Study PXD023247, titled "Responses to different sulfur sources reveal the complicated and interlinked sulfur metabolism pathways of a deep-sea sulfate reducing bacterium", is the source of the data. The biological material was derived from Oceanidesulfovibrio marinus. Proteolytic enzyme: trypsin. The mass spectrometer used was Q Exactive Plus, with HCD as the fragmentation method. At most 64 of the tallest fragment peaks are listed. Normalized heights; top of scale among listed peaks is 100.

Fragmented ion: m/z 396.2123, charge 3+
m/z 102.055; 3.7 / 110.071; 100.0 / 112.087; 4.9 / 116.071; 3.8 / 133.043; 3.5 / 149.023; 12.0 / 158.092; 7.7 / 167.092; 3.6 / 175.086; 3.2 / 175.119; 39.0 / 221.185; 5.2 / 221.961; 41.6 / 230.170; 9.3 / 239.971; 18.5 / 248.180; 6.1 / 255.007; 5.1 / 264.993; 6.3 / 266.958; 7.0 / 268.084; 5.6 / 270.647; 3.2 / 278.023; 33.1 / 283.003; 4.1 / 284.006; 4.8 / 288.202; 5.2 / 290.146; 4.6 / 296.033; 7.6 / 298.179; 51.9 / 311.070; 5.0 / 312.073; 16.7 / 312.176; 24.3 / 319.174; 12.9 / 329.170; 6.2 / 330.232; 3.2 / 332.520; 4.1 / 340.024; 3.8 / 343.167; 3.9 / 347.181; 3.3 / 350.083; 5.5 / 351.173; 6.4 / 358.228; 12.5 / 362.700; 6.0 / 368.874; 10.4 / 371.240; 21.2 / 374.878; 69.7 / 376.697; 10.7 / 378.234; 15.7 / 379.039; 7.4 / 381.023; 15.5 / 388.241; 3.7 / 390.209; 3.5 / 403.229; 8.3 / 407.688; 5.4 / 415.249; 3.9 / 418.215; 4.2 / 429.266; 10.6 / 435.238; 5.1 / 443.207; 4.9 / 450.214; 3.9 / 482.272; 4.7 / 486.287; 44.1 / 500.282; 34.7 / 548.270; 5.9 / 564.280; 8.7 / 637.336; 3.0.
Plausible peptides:
1. (tmt)-QAGHEM(ox)LR, near certain
Modified residues: a TMT 6/10/11-plex tag on the N-terminus and oxidation on M6 | Molecular formula: C46[13C]4H84N15[15N]O15S | Theoretical neutral mass: 1185.6127 Da | Precursor mass error: +2.0 ppm | Intensity explained: 55% | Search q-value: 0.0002 | Source protein: histidine kinase (DQK91_14535, A0A6P1ZHZ0) | Protein's organism: Oceanidesulfovibrio marinus | Residues the ladder does not order: none
Annotated peaks:
* 175.119 = y1 +R
* 288.202 = y2 +L
* 435.238 = y3 +M(ox)
* 564.280 = y4 +E
* 351.173 = y5++ +H
* 358.228 = b1 +(tmt)-Q
* 429.266 = b2 +A
* 486.287 = b3 +G
* 312.176 = b4++ +H
* 376.697 = b5++ +E
* 450.214 = b6++ +M(ox)
* 158.092 = y1-NH3
* 371.240 = y3-CH4SO
* 418.215 = y3-NH3
* 500.282 = y4-CH4SO
* 637.336 = y5-CH4SO
* 319.174 = y5-CH4SO++
* 330.232 = a1
* 374.878 = prec-CH4SO+++
* 390.209 = prec-H2O+++
* 102.055 = immonium E
* 110.071 = immonium H
* 112.087 = immonium R-NH3
* 230.170 = tag ion